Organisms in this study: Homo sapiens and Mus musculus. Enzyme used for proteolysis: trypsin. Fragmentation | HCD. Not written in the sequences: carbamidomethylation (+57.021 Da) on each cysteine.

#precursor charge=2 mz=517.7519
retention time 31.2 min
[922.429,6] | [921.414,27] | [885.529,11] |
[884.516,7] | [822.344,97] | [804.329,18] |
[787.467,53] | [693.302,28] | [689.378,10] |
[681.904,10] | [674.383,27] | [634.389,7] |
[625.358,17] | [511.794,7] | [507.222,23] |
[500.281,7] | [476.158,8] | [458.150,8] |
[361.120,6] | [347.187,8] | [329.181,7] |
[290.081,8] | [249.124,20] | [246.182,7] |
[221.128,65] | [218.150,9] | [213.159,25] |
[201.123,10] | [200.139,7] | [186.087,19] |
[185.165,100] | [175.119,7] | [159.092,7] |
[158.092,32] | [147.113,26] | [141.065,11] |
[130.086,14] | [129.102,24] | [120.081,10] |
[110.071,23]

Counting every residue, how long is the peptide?
It has 8 residues.

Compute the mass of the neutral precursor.
Using (m/z − 1.00728) × 2, the mass is 1033.489 Da.

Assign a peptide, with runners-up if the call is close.
LVEWCEAK
Posterior probability: 0.99

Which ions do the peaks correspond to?
a2	185.165
y6	822.344
y5	693.302
y7	921.414
y1	147.113
b2	213.159
y1-18	129.102
y4	507.222
y6-18	804.329
y1-17	130.086
y2-17	201.123
y2	218.150
EWC internal	476.158
CE internal	290.081
EWC-18 internal	458.150
y3-18	329.181
y2-18	200.139
Imm-W	159.092

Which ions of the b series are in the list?
b2.

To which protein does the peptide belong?
Rap1 GTPase-GDP dissociation stimulator 1 (RAP1GDS1, P52306, Homo sapiens), residues 450 to 457; the same sequence is also encoded elsewhere (other genes: 2).